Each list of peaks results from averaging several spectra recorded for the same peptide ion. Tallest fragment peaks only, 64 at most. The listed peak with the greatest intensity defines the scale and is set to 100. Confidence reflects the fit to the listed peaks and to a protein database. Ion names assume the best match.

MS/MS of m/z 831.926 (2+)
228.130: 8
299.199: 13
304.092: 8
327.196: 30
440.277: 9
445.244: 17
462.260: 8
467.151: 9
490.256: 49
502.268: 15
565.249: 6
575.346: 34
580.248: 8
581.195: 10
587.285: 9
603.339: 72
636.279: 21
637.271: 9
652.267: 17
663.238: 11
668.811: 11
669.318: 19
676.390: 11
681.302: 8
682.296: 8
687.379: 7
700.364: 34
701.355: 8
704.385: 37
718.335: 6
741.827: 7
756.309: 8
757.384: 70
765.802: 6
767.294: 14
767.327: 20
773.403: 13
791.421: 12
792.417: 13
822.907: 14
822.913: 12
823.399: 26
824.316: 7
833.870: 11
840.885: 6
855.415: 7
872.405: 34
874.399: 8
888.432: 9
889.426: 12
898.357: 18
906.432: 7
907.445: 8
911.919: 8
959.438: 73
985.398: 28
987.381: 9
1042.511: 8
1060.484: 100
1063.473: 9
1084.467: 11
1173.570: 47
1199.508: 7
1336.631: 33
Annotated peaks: y5 445.244; y6 +G 502.268; y8 +PT 700.364; y9 +G 757.384; y10 +D 872.405; y11 +S 959.438; y12 +T 1060.484; y13 +L 1173.570; y13 2+ 587.285; y14 +Y 1336.631; y14 2+ 668.811; b3 +GGL 228.130; b4 +V 327.196; b5 +Y 490.256; b6 +L 603.339; b7 +T 704.385; b8 +S 791.421; b9 +D 906.432; b8-H2O 773.403; b9-H2O 888.432; b11-H2O 1042.511; a4 299.199; a5 462.260; a6 575.346; a7 676.390; p-H2O 2+ 822.913; p-NH3 2+ 823.399; y8 isotope 701.355; b9 isotope 907.445
Ranked matches:
- GGLVYLTSDGPTGGGGVR, 99%
Modified residues: none
Monoisotopic mass: 1661.8373 Da
Share of listed intensity explained: 68%
Order taken from the database: G1-L3, P11-T12, G14-R18

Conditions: The sample was prepared from Zea mays. The technique used to fragment the peptides was CID.